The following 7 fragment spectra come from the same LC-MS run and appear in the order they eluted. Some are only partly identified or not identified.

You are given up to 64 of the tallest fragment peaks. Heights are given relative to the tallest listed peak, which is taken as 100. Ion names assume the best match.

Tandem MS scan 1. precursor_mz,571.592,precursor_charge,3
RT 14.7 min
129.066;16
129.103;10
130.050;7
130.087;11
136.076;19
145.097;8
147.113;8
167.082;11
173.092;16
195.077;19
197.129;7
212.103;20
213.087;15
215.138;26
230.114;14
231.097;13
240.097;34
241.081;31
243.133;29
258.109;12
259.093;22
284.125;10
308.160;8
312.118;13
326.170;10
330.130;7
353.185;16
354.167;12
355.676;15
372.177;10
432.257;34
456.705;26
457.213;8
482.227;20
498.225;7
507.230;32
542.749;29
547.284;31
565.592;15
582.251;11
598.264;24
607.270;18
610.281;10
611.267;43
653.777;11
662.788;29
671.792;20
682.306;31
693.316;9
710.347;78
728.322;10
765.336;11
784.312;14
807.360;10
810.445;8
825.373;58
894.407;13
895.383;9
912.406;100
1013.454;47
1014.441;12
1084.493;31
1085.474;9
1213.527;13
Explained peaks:
y1 147.113
y3 432.257
y4 547.284
y5 710.347
y5++ 355.676
y6 825.373
y7 912.406
y7++ 456.705
y8 1013.454
y8++ 507.230
y9 1084.493
y9++ 542.749
y10 1213.527
y10++ 607.270
y11++ 671.792
b2 258.109
y1-H2O 129.103
y1-NH3 130.087
y5-NH3 693.316
y6-H2O 807.360
y7-NH3 895.383
y8-H2O++ 498.225
y10-H2O++ 598.264
y11-H2O++ 662.788
b2-H2O 240.097
b2-NH3 241.081
b3-H2O 353.185
b3-NH3 354.167
b4-H2O 482.227
b5-H2O 611.267
b6-H2O 682.306
a2 230.114
p-H2O+++ 565.592
AT-CO internal 145.097
AT internal 173.092
IE-CO internal 215.138
EE-CO internal 231.097
IE internal 243.133
EE internal 259.093
EEA-H2O internal 312.118
EEA internal 330.130
IEE internal 372.177
immonium Y 136.076
Candidate sequences:
- Q[Deamidated]QIEEATSDYDREK, probability 75%
- QQ[Deamidated]IEEATSDYDREK, probability 25%
Localization is not certain.

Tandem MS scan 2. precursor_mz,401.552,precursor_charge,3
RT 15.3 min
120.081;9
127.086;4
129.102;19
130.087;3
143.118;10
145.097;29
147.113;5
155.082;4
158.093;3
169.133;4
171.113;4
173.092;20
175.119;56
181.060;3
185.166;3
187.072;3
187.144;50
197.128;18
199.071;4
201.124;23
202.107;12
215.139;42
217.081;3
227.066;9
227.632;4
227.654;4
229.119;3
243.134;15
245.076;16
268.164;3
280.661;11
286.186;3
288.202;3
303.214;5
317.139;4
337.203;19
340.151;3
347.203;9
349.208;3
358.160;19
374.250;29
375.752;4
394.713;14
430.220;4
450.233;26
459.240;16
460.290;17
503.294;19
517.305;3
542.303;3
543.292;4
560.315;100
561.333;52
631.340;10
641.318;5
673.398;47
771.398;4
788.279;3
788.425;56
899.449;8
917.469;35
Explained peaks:
y1 175.119
y2 303.214
y3 374.250
y4 503.294
y5 560.315
y5++ 280.661
y6 673.398
y6++ 337.203
y7 788.425
y7++ 394.713
y8 917.469
y8++ 459.240
b2 173.092
y1-NH3 158.093
y2-NH3 286.186
y5-NH3 543.292
y7-NH3 771.398
y8-H2O 899.449
y8-H2O++ 450.233
b2-H2O 155.082
b3-H2O 268.164
a2 145.097
LG-CO internal 143.118
LG internal 171.113
GQ[Deamidated] internal 187.072
TL-CO internal 187.144
TL-H2O internal 197.128
DL-CO internal 201.124
TL internal 215.139
ED-CO internal 217.081
ED-H2O internal 227.066
DL internal 229.119
LE internal 243.134
ED internal 245.076
LED-H2O internal 340.151
LED internal 358.160
Candidate sequences:
- ATLEDLGQ[Deamidated]AKR, probability 99%

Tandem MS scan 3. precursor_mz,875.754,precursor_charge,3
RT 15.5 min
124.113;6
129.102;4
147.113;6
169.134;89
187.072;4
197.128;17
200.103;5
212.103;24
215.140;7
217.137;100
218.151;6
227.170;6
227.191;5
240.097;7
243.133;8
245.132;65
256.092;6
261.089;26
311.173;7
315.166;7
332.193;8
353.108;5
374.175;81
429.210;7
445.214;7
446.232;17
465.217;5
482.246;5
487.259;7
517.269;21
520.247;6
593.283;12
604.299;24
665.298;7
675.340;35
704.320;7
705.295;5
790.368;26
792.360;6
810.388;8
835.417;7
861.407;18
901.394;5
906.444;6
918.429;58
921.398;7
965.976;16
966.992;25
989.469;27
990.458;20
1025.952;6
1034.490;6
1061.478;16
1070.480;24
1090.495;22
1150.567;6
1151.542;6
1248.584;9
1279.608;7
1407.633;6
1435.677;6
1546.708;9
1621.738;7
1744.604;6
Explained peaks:
y1 147.113
y2 218.151
y3 332.193
y4 446.232
y5 517.269
y6 604.299
y7 675.340
y8 790.368
y9 861.407
y10 918.429
y11 989.469
y16 1546.708
b2 245.132
b3 374.175
b4 487.259
b10 1150.567
b11 1279.608
y1-H2O 129.102
y3-NH3 315.166
y4-NH3 429.210
y10-NH3 901.394
y14-NH3++ 665.298
y20-NH3++ 1025.952
y21-NH3++ 1061.478
b14-NH3++ 810.388
a2 217.137
AD internal 187.072
AQ internal 200.103
EI-CO internal 215.140
EI internal 243.133
ME internal 261.089
MEIA internal 445.214
QQHA internal 465.217
Candidate sequences:
- LMEIAQQQHAQ[Deamidated]QQTAGADASANNAK, probability 80%

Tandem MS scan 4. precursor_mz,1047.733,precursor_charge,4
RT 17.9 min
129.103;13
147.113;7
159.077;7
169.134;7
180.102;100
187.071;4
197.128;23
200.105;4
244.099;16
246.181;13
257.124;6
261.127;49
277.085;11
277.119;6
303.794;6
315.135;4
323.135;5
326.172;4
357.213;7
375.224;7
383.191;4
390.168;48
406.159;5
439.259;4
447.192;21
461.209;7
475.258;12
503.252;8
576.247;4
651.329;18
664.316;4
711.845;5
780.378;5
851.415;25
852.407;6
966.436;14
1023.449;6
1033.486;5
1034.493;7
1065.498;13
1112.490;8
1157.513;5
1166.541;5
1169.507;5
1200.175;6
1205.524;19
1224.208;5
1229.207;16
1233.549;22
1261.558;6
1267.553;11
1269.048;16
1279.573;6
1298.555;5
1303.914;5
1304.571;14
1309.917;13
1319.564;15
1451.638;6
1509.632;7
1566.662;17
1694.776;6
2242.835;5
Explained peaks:
y1 147.113
y2 246.181
y3 375.224
y5 651.329
y5++ 326.172
y6 780.378
y7 851.415
y8 966.436
y9 1065.498
y12 1451.638
y13 1566.662
y14 1694.776
y21++ 1169.507
y23++ 1233.549
y24++ 1269.048
y33+++ 1205.524
y34+++ 1229.207
y36+++ 1309.917
b2 261.127
b3 390.168
b4 503.252
b10 1166.541
b12++ 711.845
y1-H2O 129.103
y3-H2O 357.213
b2-CH4SO 197.128
a4 475.258
AS internal 159.077
AD internal 187.071
AQ internal 200.105
QQ internal 257.124
M[Oxidation]E internal 277.085
EF internal 277.119
EFE internal 406.159
Candidate sequences:
- LM[Oxidation]EIAQQQHAQQQTAGADASANNAKDD[Carbamidomethyl]DVVDAEFEEVK, probability 30%
- LM[Oxidation]EIAQQQHAQQQTAGADASANNAKDDD[Carbamidomethyl]VVDAEFEEVK, probability 30%
- LM[Oxidation]EIAQQQHAQQQTAGADASANNAKD[Carbamidomethyl]DDVVDAEFEEVK, probability 5%
Localization is not certain.

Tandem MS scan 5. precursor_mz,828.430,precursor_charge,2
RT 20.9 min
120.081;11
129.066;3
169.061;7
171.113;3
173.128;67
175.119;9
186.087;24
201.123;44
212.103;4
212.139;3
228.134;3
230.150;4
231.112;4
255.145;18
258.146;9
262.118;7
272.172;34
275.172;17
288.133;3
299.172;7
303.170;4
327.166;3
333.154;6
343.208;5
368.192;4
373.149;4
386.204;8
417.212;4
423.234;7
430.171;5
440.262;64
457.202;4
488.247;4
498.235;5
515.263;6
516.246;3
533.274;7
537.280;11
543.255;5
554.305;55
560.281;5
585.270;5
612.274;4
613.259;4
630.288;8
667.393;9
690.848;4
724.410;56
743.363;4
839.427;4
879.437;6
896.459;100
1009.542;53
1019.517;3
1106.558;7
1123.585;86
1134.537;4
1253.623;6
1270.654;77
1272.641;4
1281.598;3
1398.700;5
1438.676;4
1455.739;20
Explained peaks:
y1 175.119
y2 272.172
y3 343.208
y4 440.262
y5 554.305
y6 667.393
y7 724.410
y8 896.459
y9 1009.542
y10 1123.585
y11 1270.654
y12 1398.700
y13 1455.739
b2 201.123
b3 258.146
b4 386.204
b5 533.274
y2-NH3 255.145
y4-NH3 423.234
y5-NH3 537.280
y8-NH3 879.437
y10-NH3 1106.558
y11-NH3 1253.623
b4-H2O 368.192
b5-H2O 515.263
b5-NH3 516.246
b6-NH3 630.288
a2 173.128
a3 230.150
LG internal 171.113
GQ internal 186.087
NP internal 212.103
NL internal 228.134
FN internal 262.118
LGQ internal 299.172
GQF internal 333.154
NLD[Carbamidomethyl]G internal 457.202
immonium F 120.081
Candidate sequences:
- SLGQFNLD[Carbamidomethyl]GINPAPR, probability 75%

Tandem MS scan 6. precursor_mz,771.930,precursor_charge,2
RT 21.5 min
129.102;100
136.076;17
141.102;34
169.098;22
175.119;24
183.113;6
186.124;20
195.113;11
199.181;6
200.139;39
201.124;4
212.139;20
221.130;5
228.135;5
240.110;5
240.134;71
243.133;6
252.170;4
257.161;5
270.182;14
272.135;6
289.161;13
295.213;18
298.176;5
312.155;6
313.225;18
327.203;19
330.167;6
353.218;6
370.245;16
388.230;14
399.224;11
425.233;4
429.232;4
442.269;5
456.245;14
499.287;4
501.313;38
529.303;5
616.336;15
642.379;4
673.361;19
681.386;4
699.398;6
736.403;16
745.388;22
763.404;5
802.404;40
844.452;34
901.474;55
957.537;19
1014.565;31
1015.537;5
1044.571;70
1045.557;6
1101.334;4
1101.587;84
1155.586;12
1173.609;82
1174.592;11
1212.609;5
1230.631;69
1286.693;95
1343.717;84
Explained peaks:
y1 175.119
y2 289.161
y3 388.230
y4 501.313
y5 673.361
y6 802.404
y7 901.474
y8 1014.565
y9 1101.587
y10 1230.631
y11 1343.717
y12++ 736.403
b2 200.139
b3 313.225
b4 442.269
b5 529.303
b6 642.379
y2-NH3 272.135
y10-H2O 1212.609
b2-NH3 183.113
b3-H2O 295.213
SL internal 201.124
LE internal 243.133
LES-H2O internal 312.155
LVN internal 327.203
LES internal 330.167
ESLV internal 429.232
Candidate sequences:
- AKLESLVED[Carbamidomethyl]LVNR, probability 55%
- AKLESLVE[Carbamidomethyl]DLVNR, probability 15%
Localization is not certain.

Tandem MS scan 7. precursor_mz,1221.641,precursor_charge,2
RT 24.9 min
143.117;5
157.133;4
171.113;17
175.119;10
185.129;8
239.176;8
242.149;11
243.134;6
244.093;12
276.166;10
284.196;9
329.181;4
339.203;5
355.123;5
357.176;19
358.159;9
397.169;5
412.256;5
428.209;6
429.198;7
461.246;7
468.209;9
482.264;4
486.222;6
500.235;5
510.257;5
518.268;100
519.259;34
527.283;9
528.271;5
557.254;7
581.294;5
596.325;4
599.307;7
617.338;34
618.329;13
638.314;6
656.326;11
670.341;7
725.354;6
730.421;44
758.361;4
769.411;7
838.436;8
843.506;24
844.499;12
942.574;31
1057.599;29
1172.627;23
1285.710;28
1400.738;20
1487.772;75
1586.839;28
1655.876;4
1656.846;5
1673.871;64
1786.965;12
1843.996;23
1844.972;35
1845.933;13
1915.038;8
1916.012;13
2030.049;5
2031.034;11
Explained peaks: nothing assigned
Candidate sequences: unidentified

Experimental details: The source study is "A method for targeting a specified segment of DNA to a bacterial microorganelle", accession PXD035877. Organism(s): Escherichia coli. Conditions of this sample: strain: JW0336 (Keio collection, lacI deletion); material: affinity-purified Pdu microcompartments; treatment: L-arabinose induction; dose: 0.4% L-arabinose; time: 1 h induction; medium: M9 minimal medium with 0.2% glucose; extract: SDS-PAGE gel band tryptic digest; method: nanoLC C18, solariX XR FT-ICR, HCD MS/MS. Protease: trypsin. Fragmentation method: HCD.